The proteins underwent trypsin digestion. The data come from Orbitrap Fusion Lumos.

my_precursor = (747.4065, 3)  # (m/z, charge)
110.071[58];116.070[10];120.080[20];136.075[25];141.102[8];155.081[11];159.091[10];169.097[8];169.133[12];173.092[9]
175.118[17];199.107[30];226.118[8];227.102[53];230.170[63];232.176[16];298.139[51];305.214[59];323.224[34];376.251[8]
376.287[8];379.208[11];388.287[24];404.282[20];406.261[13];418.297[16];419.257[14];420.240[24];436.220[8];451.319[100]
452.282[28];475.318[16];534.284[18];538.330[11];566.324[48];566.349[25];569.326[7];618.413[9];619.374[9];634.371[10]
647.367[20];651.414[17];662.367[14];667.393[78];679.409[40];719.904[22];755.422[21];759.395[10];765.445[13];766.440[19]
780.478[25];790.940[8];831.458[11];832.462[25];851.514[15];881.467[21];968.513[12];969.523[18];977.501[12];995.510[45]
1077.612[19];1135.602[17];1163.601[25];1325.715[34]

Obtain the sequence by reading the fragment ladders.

Neutral precursor mass: 2239.198 Da, from m/z 747.4065 at charge 3+.

y ions, from the C-terminus, starting at water plus a proton (19.018):
y1 451.319: +432.301 = K(+304.21)
y2 566.349: +115.030 = D
y3 667.393: +101.044 = T
y4 780.478: +113.085 = L/I
y5 851.514: +71.036 = A
y7 1077.612: +226.098 = possibly E + P
From: last y ion; to: whole peptide (MH+); difference: 1162.59 = a gap of unknown composition

The b-ion series, read from the N-terminus, with a start of 1.007 (one proton):
b1 452.282: +451.275 = F with the terminal +304.21
b2 566.324: +114.042 = N
b3 679.409: +113.085 = L/I
b4 766.440: +87.031 = S
b5 881.467: +115.027 = perhaps D
b(n) 995.510: +114.043 = perhaps N, or G + G
b(n) 1163.601: +168.091 = possibly A + P

What the steps support is [TMTpro]-FNLS[115.027][114.043][168.091][226.098]ALTDK[TMTpro]; they leave the rest open. I and L are not distinguished.

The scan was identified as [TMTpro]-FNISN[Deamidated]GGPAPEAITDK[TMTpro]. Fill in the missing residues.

- N[Deamidated]: calculated 115.027, observed 115.027
- GG: calculated 114.043, observed 114.043
- PA: calculated 168.090, observed 168.091
- PE: calculated 226.095, observed 226.098
Its calculated mass is 2239.198 Da, and the precursor gives 2239.198.

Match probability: 99%
Marked peaks: y(1) at 451.32; y(3) at 667.39; intact tag at 305.21; int. APE at 298.14; b(2) at 566.32; b(7) at 995.51; b(3) at 679.41; b(1) at 452.28; y(4) at 780.48; y(2) at 566.35; b(9) at 1163.60; b(5) at 881.47; immonium F at 120.08; b(4) at 766.44; y(7) at 1077.61; a(3) at 651.41; a(9) at 1135.60; y(5) at 851.51; b(7)-H2O at 977.50; a(2) at 538.33; int. GPA at 226.12